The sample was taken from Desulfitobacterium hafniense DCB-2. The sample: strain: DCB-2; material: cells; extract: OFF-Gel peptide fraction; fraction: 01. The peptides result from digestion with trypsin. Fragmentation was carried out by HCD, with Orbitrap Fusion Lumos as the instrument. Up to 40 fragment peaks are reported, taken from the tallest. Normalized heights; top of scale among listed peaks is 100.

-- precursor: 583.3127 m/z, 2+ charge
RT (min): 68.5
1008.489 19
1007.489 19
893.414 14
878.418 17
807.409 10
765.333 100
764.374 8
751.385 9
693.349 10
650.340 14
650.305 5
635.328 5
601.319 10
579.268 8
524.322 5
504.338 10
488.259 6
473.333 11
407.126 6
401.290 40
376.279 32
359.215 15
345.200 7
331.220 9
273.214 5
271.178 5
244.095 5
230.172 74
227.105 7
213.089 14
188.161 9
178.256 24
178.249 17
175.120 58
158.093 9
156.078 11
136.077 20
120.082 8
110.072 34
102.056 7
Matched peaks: y1 (175.120), y3 (401.290), y7 (807.409), b1 (359.215), b3 (579.268), b4 (650.305), b5 (765.333), b6 (878.418), y1-NH3 (158.093), y2-NH3 (271.178), a1 (331.220), internal-GAD (244.095), internal-M[+31.9898]GAD (407.126), E immonium (102.056), whole tag (230.172)
Match: [+229.1629]-EM[+31.9898]GADILR [fairly high]
PTMs: a TMT 6/10/11-plex tag on the N-terminus and dioxidation on M2
Molecular formula: C45[13C]4H85N12[15N]O17S
Mass error: +8.3 ppm
Cleavages seen: 6 of 7
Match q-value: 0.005
Taxon: Desulfitobacterium hafniense